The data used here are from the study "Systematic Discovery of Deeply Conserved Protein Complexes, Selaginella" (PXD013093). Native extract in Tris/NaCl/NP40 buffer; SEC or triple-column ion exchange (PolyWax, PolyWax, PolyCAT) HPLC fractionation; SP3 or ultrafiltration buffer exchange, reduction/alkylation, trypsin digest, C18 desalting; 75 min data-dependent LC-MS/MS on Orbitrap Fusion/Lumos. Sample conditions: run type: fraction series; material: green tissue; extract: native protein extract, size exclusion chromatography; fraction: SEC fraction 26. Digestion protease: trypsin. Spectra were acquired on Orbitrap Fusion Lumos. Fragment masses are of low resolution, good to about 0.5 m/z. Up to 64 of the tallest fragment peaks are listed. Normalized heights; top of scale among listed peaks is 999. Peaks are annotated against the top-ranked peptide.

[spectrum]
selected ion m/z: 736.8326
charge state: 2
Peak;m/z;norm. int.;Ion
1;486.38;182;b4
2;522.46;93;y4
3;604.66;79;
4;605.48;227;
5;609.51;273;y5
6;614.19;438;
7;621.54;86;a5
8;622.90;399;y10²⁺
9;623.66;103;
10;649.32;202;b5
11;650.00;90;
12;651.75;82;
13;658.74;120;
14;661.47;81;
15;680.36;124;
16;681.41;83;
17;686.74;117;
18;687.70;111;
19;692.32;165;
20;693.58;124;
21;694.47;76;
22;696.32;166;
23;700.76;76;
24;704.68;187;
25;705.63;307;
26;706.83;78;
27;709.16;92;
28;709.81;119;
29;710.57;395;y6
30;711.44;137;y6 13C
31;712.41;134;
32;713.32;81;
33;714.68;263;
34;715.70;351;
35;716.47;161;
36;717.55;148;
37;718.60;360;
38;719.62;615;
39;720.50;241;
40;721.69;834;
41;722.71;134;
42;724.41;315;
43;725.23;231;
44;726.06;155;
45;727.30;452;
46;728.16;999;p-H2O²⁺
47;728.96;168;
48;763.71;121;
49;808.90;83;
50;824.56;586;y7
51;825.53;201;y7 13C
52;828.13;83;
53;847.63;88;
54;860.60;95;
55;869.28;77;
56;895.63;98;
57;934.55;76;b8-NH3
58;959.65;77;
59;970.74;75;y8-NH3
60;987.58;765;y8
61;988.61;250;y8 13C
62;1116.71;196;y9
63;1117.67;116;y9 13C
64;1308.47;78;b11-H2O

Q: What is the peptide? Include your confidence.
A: LDQEYNTSDM[Oxidation]LK (confidence 0.99)